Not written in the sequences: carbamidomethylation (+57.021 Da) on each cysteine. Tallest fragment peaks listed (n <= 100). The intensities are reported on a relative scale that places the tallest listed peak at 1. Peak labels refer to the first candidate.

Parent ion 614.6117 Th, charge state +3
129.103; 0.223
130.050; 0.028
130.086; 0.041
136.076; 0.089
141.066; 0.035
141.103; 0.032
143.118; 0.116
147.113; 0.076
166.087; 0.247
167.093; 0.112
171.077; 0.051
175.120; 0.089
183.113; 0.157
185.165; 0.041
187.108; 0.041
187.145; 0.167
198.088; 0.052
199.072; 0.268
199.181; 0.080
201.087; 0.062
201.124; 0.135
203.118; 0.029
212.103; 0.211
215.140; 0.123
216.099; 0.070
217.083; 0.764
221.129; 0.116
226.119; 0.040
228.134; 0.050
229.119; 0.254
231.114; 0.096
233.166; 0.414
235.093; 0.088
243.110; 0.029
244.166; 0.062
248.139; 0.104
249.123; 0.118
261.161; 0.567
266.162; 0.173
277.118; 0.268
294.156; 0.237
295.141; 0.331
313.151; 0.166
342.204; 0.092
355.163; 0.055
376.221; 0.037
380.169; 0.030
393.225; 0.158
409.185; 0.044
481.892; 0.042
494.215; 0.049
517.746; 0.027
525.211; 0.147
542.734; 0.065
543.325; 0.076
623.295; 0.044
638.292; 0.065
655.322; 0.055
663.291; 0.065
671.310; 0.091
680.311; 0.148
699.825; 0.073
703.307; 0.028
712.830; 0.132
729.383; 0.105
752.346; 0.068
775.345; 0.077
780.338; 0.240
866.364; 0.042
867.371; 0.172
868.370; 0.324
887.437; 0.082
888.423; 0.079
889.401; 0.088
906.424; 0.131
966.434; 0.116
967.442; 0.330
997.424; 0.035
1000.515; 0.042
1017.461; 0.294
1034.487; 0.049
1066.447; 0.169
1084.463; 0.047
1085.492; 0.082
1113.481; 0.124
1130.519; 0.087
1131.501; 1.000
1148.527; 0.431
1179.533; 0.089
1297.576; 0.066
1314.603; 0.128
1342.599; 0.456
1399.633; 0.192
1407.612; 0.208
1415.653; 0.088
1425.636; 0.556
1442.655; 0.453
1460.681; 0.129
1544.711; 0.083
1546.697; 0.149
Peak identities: y2-H2O = 217.083 | y2 = 235.093 | a2 = 248.139 | int. PNT-H2O = 295.141 | int. PNT = 313.151 | int. NHQ = 380.169 | int. NHQN = 494.215 | b8++ = 517.746 | b4-NH3 = 525.211 | b10++ = 623.295 | b5-NH3 = 638.292 | b5 = 655.322 | b11-H2O++ = 671.310 | b11++ = 680.311 | b6-NH3 = 752.346 | y13-NH3++ = 775.345 | b7-H2O = 888.423 | b7-NH3 = 889.401 | b7 = 906.424 | b8-NH3 = 1017.461 | b8 = 1034.487 | b9-H2O = 1130.519 | b9-NH3 = 1131.501 | b9 = 1148.527 | b11-NH3 = 1342.599 | b12-H2O = 1442.655 | b12 = 1460.681
Rank 1: QFEHLNHQNPNTFES [99%]
Elemental formula: C80H112N24O27
Calculated mass: 1840.8129 Da
Intensity explained: 37%
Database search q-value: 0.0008
Protein match: Nucleobindin-2 (Nucb2, P81117)
Residues: 138-152
Species: Mus musculus
Termini: one end was not made by the enzyme
Order not shown by the fragments: Q1-L5, N6-H7, E14-S15

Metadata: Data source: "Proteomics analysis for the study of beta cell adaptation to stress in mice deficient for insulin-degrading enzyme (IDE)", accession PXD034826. Sample from Mus musculus. The sample: strain: NOD; material: pancreatic islets. The peptides come from proteins digested with trypsin. Data were collected on timsTOF. Where isotope peaks gave a fragment's charge, it was converted to its singly charged m/z.